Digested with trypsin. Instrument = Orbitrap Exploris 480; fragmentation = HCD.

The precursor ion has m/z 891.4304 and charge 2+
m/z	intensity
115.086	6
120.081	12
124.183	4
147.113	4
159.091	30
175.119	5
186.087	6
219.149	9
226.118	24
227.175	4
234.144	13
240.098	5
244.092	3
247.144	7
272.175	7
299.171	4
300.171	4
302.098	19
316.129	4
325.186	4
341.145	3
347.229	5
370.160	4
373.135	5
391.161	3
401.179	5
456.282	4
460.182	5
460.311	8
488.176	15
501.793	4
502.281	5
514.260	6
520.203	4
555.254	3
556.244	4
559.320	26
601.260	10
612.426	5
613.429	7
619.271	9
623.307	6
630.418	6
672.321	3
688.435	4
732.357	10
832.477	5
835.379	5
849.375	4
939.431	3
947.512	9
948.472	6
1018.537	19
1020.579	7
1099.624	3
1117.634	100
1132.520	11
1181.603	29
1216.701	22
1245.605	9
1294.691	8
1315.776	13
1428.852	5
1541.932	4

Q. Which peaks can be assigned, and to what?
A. 147.113 is y1 | 159.091 is Imm-W | 234.144 is y2 | 302.098 is b3 | 347.229 is y3 | 460.182 is a4 | 460.311 is y4 | 488.176 is b4 | 601.260 is b5 | 630.418 is y6 | 832.477 is y8 | 947.512 is y9 | 1018.537 is y10 | 1181.603 is y11 | 1294.691 is y12

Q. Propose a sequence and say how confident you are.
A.
1) DGEWLYADSDGILISK | 99%

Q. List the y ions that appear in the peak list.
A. y1, y2, y3, y4, y6, y8, y9, y10, y11 and y12.

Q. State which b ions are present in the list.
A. b3, b4 and b5.